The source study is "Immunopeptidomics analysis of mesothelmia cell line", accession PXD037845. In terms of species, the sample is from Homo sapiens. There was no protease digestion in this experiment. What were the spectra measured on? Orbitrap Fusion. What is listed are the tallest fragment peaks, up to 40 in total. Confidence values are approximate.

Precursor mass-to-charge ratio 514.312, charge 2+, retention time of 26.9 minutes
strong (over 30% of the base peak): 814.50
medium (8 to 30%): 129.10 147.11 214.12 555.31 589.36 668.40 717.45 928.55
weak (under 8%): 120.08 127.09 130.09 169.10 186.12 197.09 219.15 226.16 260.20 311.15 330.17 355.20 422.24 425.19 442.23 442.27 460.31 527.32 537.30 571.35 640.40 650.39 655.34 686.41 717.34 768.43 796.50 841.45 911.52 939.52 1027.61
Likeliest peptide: VNPKESILK
Estimated confidence: very high, 99%
Modified residues: none
Elemental formula: C46H82N12O14
Bond coverage: 8 of 8
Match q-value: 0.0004
Protein match: Retinoblastoma-associated protein (RB1, P06400)
Organism: Homo sapiens
Fragment ions: 147.11 = y1+ +K, 260.20 = y2+ +L, 460.31 = y4+ +SI, 589.36 = y5+ +E, 717.45 = y6+ +K, 814.50 = y7+ +P, 928.55 = y8+ +N, 214.12 = b2+ +VN, 655.34 = b6+, 768.43 = b7+ +I, 129.10 = y1-H2O+, 130.09 = y1-NH3+, 571.35 = y5-H2O+, 796.50 = y7-H2O+, 911.52 = y8-NH3+, 197.09 = b2-NH3+, 422.24 = b4-NH3+, 186.12 = a2+, 1027.61 = precursor+, 226.16 = internal PK, 330.17 = internal ESI, 355.20 = internal PKE, 442.23 = internal PKES, 555.31 = internal PKESI, 668.40 = internal PKESIL